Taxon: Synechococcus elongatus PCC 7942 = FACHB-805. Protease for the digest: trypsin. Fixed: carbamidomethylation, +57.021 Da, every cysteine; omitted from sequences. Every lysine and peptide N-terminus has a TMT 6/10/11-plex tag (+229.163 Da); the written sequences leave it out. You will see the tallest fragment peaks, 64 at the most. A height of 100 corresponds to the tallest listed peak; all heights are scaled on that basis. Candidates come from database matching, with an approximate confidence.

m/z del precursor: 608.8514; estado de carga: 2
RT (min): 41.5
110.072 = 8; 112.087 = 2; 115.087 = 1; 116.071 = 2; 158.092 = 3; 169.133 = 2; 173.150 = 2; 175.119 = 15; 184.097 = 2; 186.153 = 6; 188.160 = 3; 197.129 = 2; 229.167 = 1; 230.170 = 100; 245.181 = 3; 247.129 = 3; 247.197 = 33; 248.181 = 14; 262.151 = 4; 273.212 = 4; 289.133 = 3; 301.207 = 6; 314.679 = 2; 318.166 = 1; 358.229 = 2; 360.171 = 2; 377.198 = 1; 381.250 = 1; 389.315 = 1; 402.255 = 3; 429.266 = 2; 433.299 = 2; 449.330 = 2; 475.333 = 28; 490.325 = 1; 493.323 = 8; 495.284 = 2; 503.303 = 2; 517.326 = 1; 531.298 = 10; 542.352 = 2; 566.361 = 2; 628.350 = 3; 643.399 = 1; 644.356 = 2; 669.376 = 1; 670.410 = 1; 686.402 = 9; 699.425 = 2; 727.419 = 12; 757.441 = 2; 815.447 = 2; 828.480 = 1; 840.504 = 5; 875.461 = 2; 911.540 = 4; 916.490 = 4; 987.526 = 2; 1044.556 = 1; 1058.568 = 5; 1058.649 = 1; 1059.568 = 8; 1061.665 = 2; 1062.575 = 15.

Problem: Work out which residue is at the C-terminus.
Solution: Arginine [R].

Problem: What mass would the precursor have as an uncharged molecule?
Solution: The value is 1215.688 Da, the product of (m/z − 1.00728) and 2.

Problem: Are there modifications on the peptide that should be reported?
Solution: No, none.

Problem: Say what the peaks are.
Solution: 175.119 = y1 +R, 377.198 = y3 +AM, 686.402 = y6 +PVL, 815.447 = y7 +E, 916.490 = y8 +T, 301.207 = b1 +A, 402.255 = b2 +T, 531.298 = b3 +E, 628.350 = b4 +P, 727.419 = b5 +V, 840.504 = b6 +L, 911.540 = b7 +A, 158.092 = y1-NH3, 289.133 = y2-NH3, 360.171 = y3-NH3, 669.376 = y6-NH3, 273.212 = a1, 503.303 = a3, 699.425 = a5, 381.250 = PVLA internal, 112.087 = imm R-NH3, 230.170 = intact tag

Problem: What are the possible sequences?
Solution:
* ATEPVLAMR 0.99

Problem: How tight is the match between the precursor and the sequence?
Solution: Using the theoretical m/z of 608.8497, one obtains an error of +2.8 ppm.

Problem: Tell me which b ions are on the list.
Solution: b1, b2, b3, b4, b5, b6 and b7.